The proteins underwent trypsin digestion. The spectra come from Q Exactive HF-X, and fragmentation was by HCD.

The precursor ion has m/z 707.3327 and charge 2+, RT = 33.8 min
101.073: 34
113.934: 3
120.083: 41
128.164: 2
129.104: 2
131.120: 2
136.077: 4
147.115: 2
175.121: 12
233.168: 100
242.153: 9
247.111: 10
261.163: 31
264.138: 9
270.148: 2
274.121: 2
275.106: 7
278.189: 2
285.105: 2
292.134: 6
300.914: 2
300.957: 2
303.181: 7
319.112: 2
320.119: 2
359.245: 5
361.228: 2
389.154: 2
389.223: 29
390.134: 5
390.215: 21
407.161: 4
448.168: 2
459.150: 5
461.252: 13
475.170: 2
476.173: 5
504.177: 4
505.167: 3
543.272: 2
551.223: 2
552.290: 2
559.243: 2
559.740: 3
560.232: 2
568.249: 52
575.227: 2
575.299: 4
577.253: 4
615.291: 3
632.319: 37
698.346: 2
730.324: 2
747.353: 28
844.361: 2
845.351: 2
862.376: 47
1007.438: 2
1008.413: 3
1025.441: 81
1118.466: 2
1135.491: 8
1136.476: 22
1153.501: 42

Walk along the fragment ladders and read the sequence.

Given a precursor m/z of 707.3327 and a charge of 2+, the neutral mass equals 1412.651 Da.

y ladder, read from the C-terminal end, beginning with water plus a proton (19.018):
y1 175.121: +156.103 = R
y2 303.181: +128.060 = Q
y3 390.215: +87.034 = S
y4 461.252: +71.037 = A
y5 575.299: +114.047 = N
y6 632.319: +57.020 = G
y7 747.353: +115.034 = D
y8 862.376: +115.023 = D
y9 1025.441: +163.065 = Y
y10 1153.501: +128.060 = Q
MH+ minus the last y ion: 260.16 = a gap that may be F + L/I (this step gives no order)

From the N-terminus, the b series, with one proton (1.007) as its origin:
b2 261.163: +260.156 = a gap that may be F + L/I (this step gives no order)
b3 389.223: +128.060 = Q
b4 552.290: +163.067 = Y

From these steps alone: (260.156 Da)QYDDGNASQR.

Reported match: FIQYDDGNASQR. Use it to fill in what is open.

- FI: calculated 260.152, observed 260.156
Calculated mass 1412.632 Da; observed 1412.651 Da.

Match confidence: near certain, 99%
Peaks accounted for: imm(Q) 101.073, imm(F) 120.083, imm(Y) 136.077, y1 175.121, a2 233.168, internal IQ 242.153, b2 261.163, internal QY-28 264.138, internal QY 292.134, y2 303.181, a3 361.228, b3 389.223, y3 390.215, internal QYD 407.161, y4 461.252, b4 552.290, y10-18^2 568.249, y5 575.299, y10^2 577.253, y6-17 615.291, y6 632.319, y7-17 730.324, y7 747.353, y8-18 844.361, y8-17 845.351, y8 862.376, y9-18 1007.438, y9-17 1008.413, y9 1025.441, y10-18 1135.491, y10-17 1136.476, y10 1153.501